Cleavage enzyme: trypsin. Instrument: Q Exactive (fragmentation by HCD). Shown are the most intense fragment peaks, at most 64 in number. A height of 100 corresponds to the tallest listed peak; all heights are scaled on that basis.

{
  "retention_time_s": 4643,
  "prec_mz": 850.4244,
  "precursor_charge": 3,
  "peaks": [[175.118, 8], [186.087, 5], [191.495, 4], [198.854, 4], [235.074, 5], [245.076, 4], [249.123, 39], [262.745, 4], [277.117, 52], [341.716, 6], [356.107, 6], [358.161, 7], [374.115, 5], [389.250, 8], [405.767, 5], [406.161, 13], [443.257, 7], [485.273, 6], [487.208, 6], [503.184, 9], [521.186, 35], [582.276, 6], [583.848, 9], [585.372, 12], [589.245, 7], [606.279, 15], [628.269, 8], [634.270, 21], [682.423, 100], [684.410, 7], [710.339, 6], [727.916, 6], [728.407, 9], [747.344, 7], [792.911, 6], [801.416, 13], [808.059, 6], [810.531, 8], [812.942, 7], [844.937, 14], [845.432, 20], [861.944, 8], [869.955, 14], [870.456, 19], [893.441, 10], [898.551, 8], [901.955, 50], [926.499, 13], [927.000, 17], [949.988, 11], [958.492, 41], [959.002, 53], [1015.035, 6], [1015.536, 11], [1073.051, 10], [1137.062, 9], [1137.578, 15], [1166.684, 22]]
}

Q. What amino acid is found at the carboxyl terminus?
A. Arginine (R).

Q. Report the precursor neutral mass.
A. A neutral mass of 2548.251 Da follows from (m/z − 1.00728) × 3.

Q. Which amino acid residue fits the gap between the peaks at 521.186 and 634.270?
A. Delta = 113.084; match: leucine or isoleucine (L/I) (residue mass 113.084).

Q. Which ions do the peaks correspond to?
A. y1 175.118; internal SM(ox) 235.074; internal ED 245.076; a2 249.123; b2 277.117; y6(2+) 341.716; internal EDI 358.161; y3 389.250; y7(2+) 405.767; b3 406.161; internal PATSK 485.273; b4-H2O 503.184; b4 521.186; y11(2+) 583.848; y5 585.372; a5 606.279; b5 634.270; y6 682.423; b6 747.344; y15-NH3(2+) 792.911; y15(2+) 801.416; y7 810.531; y16(2+) 844.937; y16(2+) iso1 845.432; y17-CH4SO(2+) 869.955; y17-CH4SO(2+) iso1 870.456; y17-NH3(2+) 893.441; y17(2+) 901.955; y18-CH4SO(2+) 926.499; y18-CH4SO(2+) iso1 927.000; y18-NH3(2+) 949.988; y18(2+) 958.492; y19(2+) 1015.035; y19(2+) iso1 1015.536; y21(2+) 1137.062; y11 1166.684

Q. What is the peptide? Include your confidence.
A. FEEDIINSM(ox)SNSPATSKPPVTLR (confidence 0.99)

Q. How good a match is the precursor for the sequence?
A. From the calculated m/z, 850.4232, an error of +1.4 ppm follows.

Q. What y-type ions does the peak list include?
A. y1, y3, y5, y6, y7, y11, y15, y16, y17, y18, y19 and y21.